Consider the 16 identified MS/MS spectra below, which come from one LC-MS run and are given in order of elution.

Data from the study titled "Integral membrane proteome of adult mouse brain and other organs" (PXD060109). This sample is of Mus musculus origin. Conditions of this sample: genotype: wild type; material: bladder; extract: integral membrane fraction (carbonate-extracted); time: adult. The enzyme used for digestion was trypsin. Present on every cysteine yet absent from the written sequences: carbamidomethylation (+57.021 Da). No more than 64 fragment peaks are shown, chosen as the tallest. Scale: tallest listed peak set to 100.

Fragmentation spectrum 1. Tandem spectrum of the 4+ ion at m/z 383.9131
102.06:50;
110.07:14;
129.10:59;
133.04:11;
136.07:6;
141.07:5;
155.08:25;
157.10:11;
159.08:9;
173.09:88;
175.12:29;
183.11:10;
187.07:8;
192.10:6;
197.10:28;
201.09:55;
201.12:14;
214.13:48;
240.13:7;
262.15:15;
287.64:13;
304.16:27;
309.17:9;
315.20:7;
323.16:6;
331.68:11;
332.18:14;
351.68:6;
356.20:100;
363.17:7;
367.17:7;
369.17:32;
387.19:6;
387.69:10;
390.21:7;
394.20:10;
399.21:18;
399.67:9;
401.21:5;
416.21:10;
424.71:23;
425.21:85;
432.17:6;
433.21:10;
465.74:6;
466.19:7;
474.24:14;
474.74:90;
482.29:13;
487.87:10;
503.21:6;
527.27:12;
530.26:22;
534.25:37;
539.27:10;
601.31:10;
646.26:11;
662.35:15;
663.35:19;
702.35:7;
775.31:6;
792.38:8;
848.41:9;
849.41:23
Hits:
- ACRDVDECQHSR, 90%
Protein: Nidogen-1 (Nid1, P10493)
Assignments:
  102.06 imm(E)
  110.07 imm(H)
  133.04 imm(C(cam))
  175.12 y1
  262.15 y2
  399.21 y3
  399.67 y6-18^2
  466.19 y7^2
  487.87 y11^3
  503.21 b4
  527.27 y4
Probable co-eluting peptide: AEVGEKTEER, 3+, precursor 383.19. Ions: b2 201.09, y2 304.16, y3 433.21, y4 534.25, y5 662.35, y7 848.41

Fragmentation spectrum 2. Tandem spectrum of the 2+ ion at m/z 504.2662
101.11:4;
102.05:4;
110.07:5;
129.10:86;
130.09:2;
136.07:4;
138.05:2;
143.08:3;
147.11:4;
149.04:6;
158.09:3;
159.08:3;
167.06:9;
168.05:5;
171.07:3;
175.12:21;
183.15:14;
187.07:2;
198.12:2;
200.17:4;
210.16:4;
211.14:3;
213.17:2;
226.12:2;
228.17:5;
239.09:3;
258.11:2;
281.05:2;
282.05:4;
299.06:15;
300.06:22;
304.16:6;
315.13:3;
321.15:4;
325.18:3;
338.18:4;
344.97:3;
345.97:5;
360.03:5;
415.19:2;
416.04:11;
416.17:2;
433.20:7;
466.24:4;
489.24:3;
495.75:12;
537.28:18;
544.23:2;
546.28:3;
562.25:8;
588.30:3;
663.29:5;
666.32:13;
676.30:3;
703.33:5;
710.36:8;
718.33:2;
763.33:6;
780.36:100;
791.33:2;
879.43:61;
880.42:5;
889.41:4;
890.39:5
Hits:
- KVNEAQYR, 99%
Assignments:
  101.11 a1
  102.05 imm(E)
  136.07 imm(Y)
  158.09 y1-17
  175.12 y1
  200.17 a2
  210.16 b2-18
  211.14 b2-17
  228.17 b2
  315.13 int NEA
  321.15 y2-17
  338.18 y2
  466.24 y3
  495.75 prec-17^2
  537.28 y4
  666.32 y5
  763.33 y6-17
  780.36 y6
  879.43 y7

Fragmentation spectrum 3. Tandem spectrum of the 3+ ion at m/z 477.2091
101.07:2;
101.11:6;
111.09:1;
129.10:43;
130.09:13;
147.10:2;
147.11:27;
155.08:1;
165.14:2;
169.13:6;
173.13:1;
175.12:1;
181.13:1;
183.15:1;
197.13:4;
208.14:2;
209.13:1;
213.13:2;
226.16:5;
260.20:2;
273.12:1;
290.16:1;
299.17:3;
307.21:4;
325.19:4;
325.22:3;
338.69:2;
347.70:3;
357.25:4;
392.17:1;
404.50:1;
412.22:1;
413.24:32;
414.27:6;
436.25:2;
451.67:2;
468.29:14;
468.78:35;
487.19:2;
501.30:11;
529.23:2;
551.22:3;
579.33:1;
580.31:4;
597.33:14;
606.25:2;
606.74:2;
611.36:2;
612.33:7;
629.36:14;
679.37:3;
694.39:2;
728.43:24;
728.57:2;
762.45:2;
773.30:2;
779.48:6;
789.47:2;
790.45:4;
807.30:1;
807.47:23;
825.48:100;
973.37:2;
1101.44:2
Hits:
- LSQGAAEEDHGCR, 90%
Protein: C-type mannose receptor 2 (Mrc2, Q64449)
Assignments:
  101.07 imm(Q)
  173.13 a2
  175.12 y1
  392.17 y3
  451.67 y7^2
  487.19 y8^2
  529.23 y4
  551.22 y10^2
  606.25 y11-18^2
  606.74 y11-17^2
  773.30 y6
  973.37 y8
  1101.44 y10
Probable co-eluting peptide: KPVQSGPLK, 2+, precursor 477.29. Ions: y1 147.11, b2 226.16, y2 260.20, b3 325.22, y3 357.25, y4 414.27, y5 501.30, b6 597.33, y6 629.36, b7 694.39, y7 728.43, b8 807.47, y8 825.48

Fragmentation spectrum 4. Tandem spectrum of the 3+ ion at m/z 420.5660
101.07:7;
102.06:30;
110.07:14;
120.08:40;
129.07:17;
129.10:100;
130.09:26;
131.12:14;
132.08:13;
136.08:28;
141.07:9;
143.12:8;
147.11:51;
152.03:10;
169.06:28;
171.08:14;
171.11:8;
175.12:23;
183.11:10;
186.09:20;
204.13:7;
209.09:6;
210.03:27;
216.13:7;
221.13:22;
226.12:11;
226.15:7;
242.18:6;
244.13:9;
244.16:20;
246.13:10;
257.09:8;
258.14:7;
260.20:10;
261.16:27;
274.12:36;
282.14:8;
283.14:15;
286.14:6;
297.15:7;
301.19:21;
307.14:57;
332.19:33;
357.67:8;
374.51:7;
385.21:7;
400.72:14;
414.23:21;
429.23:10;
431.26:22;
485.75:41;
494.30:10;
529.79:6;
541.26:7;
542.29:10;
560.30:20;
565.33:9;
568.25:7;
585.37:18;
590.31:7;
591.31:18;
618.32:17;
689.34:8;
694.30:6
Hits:
- IKEVTEEVANK, 99%
Protein: Mitofusin-1 (Mfn1, Q811U4)
Assignments:
  102.06 imm(E)
  129.10 y1-18
  130.09 y1-17
  147.11 y1
  216.13 y4^2
  242.18 b2
  244.13 y2-17
  261.16 y2
  332.19 y3
  414.23 y4-17
  431.26 y4
  542.29 y5-18
  560.30 y5
  689.34 y6

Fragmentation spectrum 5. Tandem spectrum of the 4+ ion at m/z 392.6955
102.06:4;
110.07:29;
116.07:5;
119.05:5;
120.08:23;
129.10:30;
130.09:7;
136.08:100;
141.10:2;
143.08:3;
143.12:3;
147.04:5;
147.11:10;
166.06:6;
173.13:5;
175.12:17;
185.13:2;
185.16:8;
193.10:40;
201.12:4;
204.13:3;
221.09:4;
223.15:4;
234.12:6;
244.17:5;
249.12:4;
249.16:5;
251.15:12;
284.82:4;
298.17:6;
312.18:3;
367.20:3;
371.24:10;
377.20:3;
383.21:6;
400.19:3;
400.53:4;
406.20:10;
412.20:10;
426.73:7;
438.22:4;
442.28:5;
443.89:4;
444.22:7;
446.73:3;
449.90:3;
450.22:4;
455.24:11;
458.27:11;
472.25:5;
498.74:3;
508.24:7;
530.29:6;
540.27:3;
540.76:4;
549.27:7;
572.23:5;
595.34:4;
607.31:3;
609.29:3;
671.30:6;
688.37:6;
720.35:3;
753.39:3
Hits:
- GYLHTNEGTHSPVR, 99%
Protein: Solute carrier family 25 member 35 (Slc25a35, Q5SWT3)
Assignments:
  102.06 imm(E)
  110.07 imm(H)
  136.08 imm(Y)
  175.12 y1
  193.10 a2
  221.09 b2
  223.15 int LH-28
  251.15 int LH
  298.17 y5^2
  371.24 y3
  377.20 y7^2
  412.20 y11^3
  449.90 y12^3
  458.27 y4
  498.74 y9^2
  540.27 y10-18^2
  540.76 y10-17^2
  549.27 y10^2
  595.34 y5
  609.29 y11-17^2
  753.39 y7

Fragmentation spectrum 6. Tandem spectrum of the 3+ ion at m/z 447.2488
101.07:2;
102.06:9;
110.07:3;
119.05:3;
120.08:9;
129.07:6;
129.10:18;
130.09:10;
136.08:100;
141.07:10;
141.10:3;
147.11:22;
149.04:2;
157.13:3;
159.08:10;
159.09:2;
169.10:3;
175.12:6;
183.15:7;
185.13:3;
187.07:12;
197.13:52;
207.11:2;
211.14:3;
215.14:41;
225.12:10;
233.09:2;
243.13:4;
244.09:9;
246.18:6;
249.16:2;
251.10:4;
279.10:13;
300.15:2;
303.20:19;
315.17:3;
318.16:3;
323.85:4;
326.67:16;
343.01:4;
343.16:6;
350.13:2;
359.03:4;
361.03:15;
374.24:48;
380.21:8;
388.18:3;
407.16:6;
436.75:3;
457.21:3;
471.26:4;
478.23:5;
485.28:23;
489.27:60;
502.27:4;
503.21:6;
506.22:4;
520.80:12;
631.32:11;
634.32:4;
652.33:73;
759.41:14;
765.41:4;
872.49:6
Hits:
- GEIAPLKENVNR, 90%
Protein: Dystrophin (Dmd, P11531)
Assignments:
  102.06 imm(E)
  159.08 a2
  175.12 y1
  187.07 b2
  300.15 b3
  380.21 y6^2
  436.75 y7^2
  485.28 y8^2
  502.27 y4
  520.80 y9^2
  631.32 y5
  759.41 y6
  872.49 y7

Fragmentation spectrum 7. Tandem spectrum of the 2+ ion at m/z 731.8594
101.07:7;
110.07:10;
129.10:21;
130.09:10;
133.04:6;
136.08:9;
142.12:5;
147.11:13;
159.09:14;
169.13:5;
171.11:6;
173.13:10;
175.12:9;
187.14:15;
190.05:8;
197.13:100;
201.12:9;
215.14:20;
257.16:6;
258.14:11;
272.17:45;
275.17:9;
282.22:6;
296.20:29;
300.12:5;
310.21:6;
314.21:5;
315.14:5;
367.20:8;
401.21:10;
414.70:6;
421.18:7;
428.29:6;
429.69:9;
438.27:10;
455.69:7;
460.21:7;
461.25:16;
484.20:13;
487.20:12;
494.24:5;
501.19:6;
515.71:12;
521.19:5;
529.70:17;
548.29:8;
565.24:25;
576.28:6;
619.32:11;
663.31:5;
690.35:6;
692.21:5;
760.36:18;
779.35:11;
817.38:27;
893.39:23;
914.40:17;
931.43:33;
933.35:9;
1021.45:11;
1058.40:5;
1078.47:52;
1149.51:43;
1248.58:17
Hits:
- ITVAGQNCAFEPR, 99%
Protein: Plexin-B2 (Plxnb2, B2RXS4)
Assignments:
  101.07 imm(Q)
  133.04 imm(C(cam))
  171.11 int VA
  173.13 int TV-28
  175.12 y1
  187.14 a2
  197.13 b2-18
  201.12 int TV
  215.14 b2
  272.17 y2
  296.20 b3-18
  314.21 b3
  401.21 y3
  548.29 y4
  619.32 y5
  779.35 y6
  893.39 y7
  1021.45 y8
  1078.47 y9
  1149.51 y10
  1248.58 y11

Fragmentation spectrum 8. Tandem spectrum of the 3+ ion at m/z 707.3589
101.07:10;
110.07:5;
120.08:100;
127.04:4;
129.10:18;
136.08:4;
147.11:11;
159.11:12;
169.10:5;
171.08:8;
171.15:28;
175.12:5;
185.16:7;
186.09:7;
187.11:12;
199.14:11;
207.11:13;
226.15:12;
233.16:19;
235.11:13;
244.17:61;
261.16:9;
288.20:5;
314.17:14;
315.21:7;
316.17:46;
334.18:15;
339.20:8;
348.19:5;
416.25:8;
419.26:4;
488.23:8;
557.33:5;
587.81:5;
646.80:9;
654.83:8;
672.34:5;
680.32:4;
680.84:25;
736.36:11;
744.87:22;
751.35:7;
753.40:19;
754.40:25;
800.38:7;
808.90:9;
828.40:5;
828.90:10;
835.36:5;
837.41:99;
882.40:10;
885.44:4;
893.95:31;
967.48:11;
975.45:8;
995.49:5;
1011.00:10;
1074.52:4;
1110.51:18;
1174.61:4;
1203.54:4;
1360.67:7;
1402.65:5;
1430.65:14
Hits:
- VSFLGQQGETSVRGEETAPK, 99%
Protein: Fer-1-like protein 4 (Fer1l4, A3KGK3)
Assignments:
  101.07 imm(Q)
  120.08 imm(F)
  129.10 y1-18
  147.11 y1
  159.11 a2
  169.10 b2-18
  186.09 int GQ
  187.11 b2
  207.11 int SF-28
  226.15 y2-18
  233.16 int FL-28
  235.11 int SF
  244.17 y2
  261.16 int FL
  315.21 y3
  316.17 b3-18
  334.18 b3
  348.19 int SFL
  416.25 y4
  587.81 y11^2
  680.84 y13^2
  736.36 y14-17^2
  744.87 y14^2
  808.90 y15^2
  828.40 y16-18^2
  828.90 y16-17^2
  837.41 y16^2
  885.44 y17-17^2
  893.95 y17^2
  967.48 y18^2
  1011.00 y19^2
  1174.61 y11
  1360.67 y13

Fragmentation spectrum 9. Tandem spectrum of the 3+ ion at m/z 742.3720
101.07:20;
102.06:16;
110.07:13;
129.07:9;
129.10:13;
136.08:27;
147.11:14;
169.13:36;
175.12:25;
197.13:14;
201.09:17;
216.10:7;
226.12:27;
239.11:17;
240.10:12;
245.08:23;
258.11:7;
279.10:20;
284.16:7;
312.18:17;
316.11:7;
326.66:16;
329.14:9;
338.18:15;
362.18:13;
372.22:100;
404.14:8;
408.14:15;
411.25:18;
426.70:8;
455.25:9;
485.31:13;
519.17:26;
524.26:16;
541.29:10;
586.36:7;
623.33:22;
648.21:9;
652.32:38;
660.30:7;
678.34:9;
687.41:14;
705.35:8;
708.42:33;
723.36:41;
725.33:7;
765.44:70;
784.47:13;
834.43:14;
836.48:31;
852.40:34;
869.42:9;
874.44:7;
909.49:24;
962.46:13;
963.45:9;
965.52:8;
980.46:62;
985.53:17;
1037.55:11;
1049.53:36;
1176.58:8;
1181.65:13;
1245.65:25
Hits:
- HTVWQAEQPVSQM[+15.9949]TTLPQK, 99%
Protein: Prostacyclin synthase (Ptgis, O35074)
Assignments:
  101.07 imm(Q)
  102.06 imm(E)
  110.07 imm(H)
  129.10 y1-18
  147.11 y1
  169.13 int PV-28
  197.13 int PV
  201.09 int AE
  216.10 int SQ
  226.12 int QP
  239.11 b2
  240.10 int EQ-18
  258.11 int EQ
  284.16 int PVS
  326.66 b5^2
  329.14 int QAE
  338.18 b3
  362.18 b6^2
  372.22 y3
  426.70 b7^2
  485.31 y4
  524.26 b4
  586.36 y5
  623.33 y11^2
  652.32 b5
  660.30 int PVSQM[+15.9949]T
  687.41 y6
  705.35 b6-18
  723.36 b6
  852.40 b7
  980.46 b8
  985.53 y9-64
  1049.53 y9
  1176.58 b10
  1181.65 y11-64
  1245.65 y11

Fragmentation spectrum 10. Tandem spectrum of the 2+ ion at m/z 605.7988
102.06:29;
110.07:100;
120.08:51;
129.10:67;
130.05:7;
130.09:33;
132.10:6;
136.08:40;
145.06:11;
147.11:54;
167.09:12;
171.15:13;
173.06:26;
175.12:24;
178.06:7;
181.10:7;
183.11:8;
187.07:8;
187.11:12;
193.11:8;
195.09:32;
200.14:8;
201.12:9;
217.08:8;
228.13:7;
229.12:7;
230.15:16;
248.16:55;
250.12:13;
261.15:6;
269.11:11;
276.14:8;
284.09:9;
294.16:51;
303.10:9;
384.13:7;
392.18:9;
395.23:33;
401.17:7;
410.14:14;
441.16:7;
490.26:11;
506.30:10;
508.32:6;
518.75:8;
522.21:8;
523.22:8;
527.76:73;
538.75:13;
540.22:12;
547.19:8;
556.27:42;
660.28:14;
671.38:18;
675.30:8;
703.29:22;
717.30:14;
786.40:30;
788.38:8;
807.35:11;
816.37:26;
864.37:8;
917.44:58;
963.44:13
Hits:
- VGHMDYLFTK, 99%
Protein: Uroplakin-1a (Upk1a, Q9D132)
Assignments:
  110.07 imm(H)
  120.08 imm(F)
  129.10 a2
  130.09 y1-17
  136.08 imm(Y)
  147.11 y1
  167.09 int GH-28
  195.09 int GH
  230.15 y2-18
  248.16 y2
  269.11 int HM
  276.14 b3-18
  294.16 b3
  392.18 int DYL
  395.23 y3
  410.14 int MDY
  441.16 int GHMD
  508.32 y4
  518.75 y8-18^2
  522.21 b5-18
  523.22 int MDYL
  527.76 y8^2
  540.22 b5
  556.27 y9^2
  671.38 y5
  703.29 b6
  786.40 y6
  788.38 a7
  816.37 b7
  917.44 y7
  963.44 b8

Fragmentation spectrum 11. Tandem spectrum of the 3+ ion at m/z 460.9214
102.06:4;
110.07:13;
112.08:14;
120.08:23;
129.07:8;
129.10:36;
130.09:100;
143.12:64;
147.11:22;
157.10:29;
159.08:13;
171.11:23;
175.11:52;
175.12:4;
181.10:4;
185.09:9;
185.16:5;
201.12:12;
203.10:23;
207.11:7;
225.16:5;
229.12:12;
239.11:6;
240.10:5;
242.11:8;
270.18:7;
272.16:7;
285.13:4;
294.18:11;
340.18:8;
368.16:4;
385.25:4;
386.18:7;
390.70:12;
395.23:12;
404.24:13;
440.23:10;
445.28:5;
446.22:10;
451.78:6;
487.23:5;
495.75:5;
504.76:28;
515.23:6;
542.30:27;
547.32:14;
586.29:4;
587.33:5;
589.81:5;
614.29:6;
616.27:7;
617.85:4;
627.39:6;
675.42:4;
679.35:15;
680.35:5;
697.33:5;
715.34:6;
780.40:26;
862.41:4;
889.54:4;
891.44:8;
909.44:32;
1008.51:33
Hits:
- EQSFTIKPVGFK, 90%
Assignments:
  102.06 a1
  120.08 imm(F)
  129.10 y1-18
  130.09 y1-17
  147.11 y1
  240.10 b2-18
  294.18 y2
  445.28 y8^2
  547.32 y5
  617.85 y11-17^2
  675.42 y6
  889.54 y8
Probable co-eluting peptide: TTGIVETHFTFK, 3+, precursor 460.91. Ions: b2 203.10, y3 395.23, y4 542.30, y5 679.35, y6 780.40, y7 909.44, y8 1008.51

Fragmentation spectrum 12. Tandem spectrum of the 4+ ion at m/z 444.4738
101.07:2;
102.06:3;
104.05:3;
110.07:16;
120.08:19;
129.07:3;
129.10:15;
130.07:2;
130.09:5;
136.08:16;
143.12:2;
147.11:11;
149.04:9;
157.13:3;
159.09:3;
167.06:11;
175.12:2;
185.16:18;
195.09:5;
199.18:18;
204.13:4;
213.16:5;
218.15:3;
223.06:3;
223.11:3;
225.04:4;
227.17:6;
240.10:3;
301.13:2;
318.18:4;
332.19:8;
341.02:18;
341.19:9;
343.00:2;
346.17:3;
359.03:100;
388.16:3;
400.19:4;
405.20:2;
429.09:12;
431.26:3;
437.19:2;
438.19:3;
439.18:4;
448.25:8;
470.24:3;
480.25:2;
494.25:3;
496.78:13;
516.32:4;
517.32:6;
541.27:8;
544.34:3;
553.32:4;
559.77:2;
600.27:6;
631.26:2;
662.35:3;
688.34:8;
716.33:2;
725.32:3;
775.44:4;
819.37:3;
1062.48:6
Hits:
- VLLSYHGWMFAEHGK, 99%
Protein: Carnitine O-palmitoyltransferase 1, liver isoform (Cpt1a, P97742)
Assignments:
  102.06 imm(E)
  104.05 imm(M)
  110.07 imm(H)
  120.08 imm(F)
  129.10 y1-18
  130.09 y1-17
  136.08 imm(Y)
  147.11 y1
  159.09 imm(W)
  185.16 a2
  204.13 y2
  213.16 b2
  341.19 y3
  388.16 int SYH
  470.24 y4
  541.27 y5
  600.27 y10^2
  688.34 y6
  725.32 y12^2
  819.37 y7
  1062.48 y9

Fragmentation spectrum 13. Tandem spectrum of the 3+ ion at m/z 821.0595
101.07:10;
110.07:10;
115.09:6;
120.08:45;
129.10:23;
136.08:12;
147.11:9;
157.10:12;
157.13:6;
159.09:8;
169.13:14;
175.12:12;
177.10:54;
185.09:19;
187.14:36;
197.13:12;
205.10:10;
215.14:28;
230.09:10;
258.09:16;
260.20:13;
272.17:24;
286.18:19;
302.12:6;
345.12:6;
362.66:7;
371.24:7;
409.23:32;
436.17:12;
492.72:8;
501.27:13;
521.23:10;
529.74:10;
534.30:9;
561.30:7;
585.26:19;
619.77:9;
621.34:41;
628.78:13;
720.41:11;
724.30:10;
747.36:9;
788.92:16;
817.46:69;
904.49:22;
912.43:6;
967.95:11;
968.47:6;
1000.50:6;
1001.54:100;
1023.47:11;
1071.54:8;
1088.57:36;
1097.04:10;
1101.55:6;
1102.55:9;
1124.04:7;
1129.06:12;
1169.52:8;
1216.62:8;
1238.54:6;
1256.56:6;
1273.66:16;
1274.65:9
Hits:
- GFPCSLEHM[+15.9949]LGQSPSPVSYVPR, 99%
Assignments:
  101.07 imm(Q)
  110.07 imm(H)
  120.08 imm(F)
  136.08 imm(Y)
  157.10 int SP-28
  169.13 int PV-28
  175.12 y1
  177.10 a2
  185.09 int SP
  197.13 int PV
  205.10 b2
  230.09 int PC-28
  258.09 int PC
  272.17 y2
  345.12 int PCS
  371.24 y3
  409.23 y7^2
  501.27 y9^2
  534.30 y4
  621.34 y5
  720.41 y6
  724.30 int PCSLEH
  817.46 y7
  904.49 y8
  1000.50 y18^2
  1001.54 y9
  1071.54 y10-17
  1088.57 y10
  1216.62 y11
  1273.66 y12

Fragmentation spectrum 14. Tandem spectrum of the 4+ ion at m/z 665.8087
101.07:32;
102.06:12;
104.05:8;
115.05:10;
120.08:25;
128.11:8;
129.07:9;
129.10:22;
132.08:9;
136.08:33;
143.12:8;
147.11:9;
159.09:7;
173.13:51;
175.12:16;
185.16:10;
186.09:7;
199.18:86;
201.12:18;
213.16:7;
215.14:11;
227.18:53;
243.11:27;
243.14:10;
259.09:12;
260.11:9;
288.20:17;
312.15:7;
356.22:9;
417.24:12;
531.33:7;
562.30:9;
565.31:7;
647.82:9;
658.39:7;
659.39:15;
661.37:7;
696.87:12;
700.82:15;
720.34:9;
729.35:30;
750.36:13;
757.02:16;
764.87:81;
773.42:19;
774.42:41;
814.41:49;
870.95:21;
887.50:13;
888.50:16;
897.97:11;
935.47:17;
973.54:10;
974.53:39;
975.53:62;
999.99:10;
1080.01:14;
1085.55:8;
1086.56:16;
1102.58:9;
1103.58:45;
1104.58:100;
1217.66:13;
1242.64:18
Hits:
- GGQMQCEELVAYLRDESEFRDK, 99%
Protein: Integrin alpha-V (Itgav, P43406)
Assignments:
  101.07 imm(Q)
  102.06 imm(E)
  104.05 imm(M)
  115.05 b2
  120.08 imm(F)
  129.10 y1-18
  136.08 imm(Y)
  147.11 y1
  243.11 b3
  565.31 y4
  647.82 y10^2
  720.34 y17^3
  729.35 y11^2
  764.87 y12^2
  814.41 y13^2
  870.95 y14^2
  935.47 y15^2
  999.99 y16^2
  1080.01 y17^2

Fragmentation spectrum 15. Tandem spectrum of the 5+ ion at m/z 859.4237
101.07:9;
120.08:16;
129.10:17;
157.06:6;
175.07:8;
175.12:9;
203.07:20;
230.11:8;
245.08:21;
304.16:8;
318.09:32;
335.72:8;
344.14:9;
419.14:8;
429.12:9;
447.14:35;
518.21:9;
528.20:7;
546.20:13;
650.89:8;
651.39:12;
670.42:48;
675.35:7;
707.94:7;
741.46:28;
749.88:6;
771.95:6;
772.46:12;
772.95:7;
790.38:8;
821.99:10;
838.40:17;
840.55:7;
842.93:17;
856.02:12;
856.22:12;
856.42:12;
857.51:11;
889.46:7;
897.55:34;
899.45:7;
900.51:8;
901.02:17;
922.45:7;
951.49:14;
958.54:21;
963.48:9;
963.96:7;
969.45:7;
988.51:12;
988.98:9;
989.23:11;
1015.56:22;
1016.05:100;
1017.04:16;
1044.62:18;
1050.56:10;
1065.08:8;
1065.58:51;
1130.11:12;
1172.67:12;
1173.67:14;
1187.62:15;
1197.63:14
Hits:
- QTITFQECAHDDARPALPSTQQLSVDSVFVLYNKEER, 90%
Protein: Nidogen-1 (Nid1, P10493)
Assignments:
  101.07 a1
  120.08 imm(F)
  175.12 y1
  230.11 b2
  304.16 y2
  675.35 y5
  749.88 y12^2
  838.40 y6
  842.93 y14^2
  856.02 prec-17^5
  856.22 prec-17^5 iso1
  856.42 prec-17^5 iso2
  951.49 y7
  969.45 b17-17^2
  1050.56 y8
  1197.63 y9

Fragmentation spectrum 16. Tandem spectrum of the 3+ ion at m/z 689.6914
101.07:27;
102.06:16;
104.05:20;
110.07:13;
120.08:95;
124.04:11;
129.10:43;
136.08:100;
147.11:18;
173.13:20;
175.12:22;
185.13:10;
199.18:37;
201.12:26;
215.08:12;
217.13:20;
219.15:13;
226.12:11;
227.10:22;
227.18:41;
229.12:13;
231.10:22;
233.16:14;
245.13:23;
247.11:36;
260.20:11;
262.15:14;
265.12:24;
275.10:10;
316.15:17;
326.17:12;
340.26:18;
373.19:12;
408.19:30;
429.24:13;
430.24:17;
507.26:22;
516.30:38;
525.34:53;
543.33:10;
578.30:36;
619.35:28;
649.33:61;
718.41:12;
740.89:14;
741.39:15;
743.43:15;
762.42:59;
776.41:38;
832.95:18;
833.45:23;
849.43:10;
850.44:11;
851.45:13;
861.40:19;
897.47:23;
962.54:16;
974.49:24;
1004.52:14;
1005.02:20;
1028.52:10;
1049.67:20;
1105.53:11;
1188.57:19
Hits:
- YGPSLGASGAIMTVLAAVCTK, 90%
Protein: Presenilin-associated rhomboid-like protein, mitochondrial (Parl, Q5XJY4)
Assignments:
  104.05 imm(M)
  129.10 y1-18
  136.08 imm(Y)
  147.11 y1
  245.13 y4-18^2
  373.19 int GAIM
  408.19 y3
  507.26 y4
  578.30 y5
  649.33 y6
  762.42 y7
  861.40 b10
  962.54 y9
  974.49 b11
  1105.53 b12
  1188.57 b13-18